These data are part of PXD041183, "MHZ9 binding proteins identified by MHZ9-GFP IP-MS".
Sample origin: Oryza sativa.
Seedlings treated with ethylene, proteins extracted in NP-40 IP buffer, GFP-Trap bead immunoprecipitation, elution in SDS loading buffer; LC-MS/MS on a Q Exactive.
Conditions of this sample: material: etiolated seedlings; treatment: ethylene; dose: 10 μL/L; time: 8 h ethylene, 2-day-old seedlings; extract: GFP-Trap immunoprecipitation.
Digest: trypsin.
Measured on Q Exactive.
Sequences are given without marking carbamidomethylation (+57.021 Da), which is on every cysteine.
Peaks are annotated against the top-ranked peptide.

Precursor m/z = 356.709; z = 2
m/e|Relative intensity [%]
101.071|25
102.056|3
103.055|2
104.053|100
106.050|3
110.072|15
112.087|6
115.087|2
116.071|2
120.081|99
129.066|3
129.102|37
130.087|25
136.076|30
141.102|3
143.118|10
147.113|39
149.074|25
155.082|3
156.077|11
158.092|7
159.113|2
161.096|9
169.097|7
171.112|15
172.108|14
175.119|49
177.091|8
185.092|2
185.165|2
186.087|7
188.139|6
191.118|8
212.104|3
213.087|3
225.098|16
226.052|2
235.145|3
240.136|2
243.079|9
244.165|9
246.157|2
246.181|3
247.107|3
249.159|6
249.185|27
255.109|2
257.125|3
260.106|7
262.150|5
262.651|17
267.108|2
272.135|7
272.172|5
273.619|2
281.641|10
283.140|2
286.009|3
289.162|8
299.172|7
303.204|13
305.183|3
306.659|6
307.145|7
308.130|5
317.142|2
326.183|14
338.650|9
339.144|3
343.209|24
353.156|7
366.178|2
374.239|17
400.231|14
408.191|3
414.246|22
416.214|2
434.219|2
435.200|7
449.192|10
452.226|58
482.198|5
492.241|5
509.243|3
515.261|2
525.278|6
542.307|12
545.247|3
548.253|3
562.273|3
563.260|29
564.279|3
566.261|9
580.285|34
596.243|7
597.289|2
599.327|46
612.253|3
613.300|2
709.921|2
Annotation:
y1	175.119
y2	246.157
y3	343.209
y4	414.246
y6	542.307
y7	599.327
b2	171.112
b4	299.172
y1-NH3	158.092
y3-NH3	326.183
y6-NH3	525.278
a2	143.118
imm R-NH3	112.087
Ranking:
#1 LGAGAPAR: 0.55
#2 LGQAPAR: 0.25
#3 none of these: 0.20
Different peptides fit this precursor.